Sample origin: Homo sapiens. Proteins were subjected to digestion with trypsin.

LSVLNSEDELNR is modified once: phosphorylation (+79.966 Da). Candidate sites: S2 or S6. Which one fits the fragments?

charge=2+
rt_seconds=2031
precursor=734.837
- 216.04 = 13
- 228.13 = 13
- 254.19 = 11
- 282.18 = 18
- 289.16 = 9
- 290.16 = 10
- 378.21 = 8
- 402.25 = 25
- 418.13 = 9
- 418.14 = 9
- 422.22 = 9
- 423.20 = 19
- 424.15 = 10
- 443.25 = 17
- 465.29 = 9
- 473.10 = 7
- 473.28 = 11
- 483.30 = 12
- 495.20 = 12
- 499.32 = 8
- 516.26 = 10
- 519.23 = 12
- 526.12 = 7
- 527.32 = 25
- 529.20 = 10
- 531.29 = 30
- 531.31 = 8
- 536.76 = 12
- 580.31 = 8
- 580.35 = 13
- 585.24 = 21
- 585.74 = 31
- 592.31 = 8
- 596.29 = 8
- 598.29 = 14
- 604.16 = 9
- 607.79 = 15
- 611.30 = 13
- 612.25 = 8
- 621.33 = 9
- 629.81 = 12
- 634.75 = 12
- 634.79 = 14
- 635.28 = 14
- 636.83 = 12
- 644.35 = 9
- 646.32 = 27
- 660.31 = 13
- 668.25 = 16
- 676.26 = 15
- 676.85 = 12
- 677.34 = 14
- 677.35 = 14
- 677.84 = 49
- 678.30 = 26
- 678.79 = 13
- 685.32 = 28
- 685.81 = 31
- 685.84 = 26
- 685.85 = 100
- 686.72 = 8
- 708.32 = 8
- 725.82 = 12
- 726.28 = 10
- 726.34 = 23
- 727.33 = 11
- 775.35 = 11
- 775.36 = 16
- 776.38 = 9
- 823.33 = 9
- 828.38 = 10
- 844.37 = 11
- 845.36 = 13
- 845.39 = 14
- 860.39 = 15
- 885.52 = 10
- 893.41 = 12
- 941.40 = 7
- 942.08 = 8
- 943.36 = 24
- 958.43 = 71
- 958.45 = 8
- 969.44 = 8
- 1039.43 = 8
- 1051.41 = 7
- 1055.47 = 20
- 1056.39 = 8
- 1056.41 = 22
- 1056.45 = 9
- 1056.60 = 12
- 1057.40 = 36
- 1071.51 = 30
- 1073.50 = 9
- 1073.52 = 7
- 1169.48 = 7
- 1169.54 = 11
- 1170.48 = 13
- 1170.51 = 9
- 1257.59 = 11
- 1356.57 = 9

The answer is S6, corresponding to LSVLNS[Phospho]EDELNR. S6 accounts for b5 at 527.32, y9++ at 585.24 and y10++ at 634.79, which S2 cannot do.

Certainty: 99%
Peak assignments: 282.18 (b3-H2O), 289.16 (y2), 402.25 (y3), 499.32 (a5), 527.32 (b5), 531.29 (y4), 585.24 (y9++), 634.79 (y10++), 646.32 (y5), 678.30 (y11++), 685.85 (parent-H3PO4++), 725.82 (parent-H2O++), 775.36 (y6), 844.37 (y7-H3PO4), 958.43 (y8-H3PO4), 969.44 (b9-H3PO4), 1056.39 (y8), 1071.51 (y9-H3PO4), 1169.48 (y9), 1257.59 (y11-H3PO4)